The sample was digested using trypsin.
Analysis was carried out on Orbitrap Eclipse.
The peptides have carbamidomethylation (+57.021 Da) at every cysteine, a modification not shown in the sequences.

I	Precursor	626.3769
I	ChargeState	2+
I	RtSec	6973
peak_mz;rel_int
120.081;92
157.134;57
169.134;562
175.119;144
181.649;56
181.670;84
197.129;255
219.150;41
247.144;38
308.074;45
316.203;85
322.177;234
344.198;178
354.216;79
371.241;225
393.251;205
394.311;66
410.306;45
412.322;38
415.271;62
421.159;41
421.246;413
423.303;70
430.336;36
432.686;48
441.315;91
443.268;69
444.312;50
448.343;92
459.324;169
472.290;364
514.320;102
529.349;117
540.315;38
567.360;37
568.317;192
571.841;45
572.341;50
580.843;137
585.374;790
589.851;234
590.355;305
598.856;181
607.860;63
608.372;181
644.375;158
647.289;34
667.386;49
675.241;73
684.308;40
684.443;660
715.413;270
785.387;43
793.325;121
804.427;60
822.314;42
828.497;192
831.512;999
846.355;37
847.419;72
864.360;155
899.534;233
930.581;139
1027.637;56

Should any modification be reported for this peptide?
Yes. Modification list: cyclisation to pyroglutamate on the N-terminus.

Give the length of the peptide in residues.
Residues: 11.

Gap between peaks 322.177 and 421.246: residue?
The residue matching the gap of 99.069 is valine (V), residue mass 99.068.

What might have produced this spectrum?
(-17.03)-QIPVFVLTPVR [0.99]

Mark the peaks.
831.512 → y7
585.374 → y5
684.443 → y6
421.246 → b4
472.290 → y4
197.129 → a2
322.177 → b3
371.241 → y3
393.251 → a4
568.317 → b5
344.198 → internal PVF
175.119 → y1
930.581 → y8
514.320 → y9(2+)
120.081 → Imm-F
354.216 → y3-NH3
443.268 → internal PVFV
1027.637 → y9
667.386 → b6
219.150 → internal VF-CO
247.144 → internal VF
567.360 → y5-H2O
Likely also present: M(+15.99)CLSGIDAIALADQLIR, 3+, precursor 625.99. Ions: b2 308.074, b3 421.159, y4 529.349, y5 644.375, y6 715.413, b7 793.325, y7 828.497, b8 864.360, y8 899.534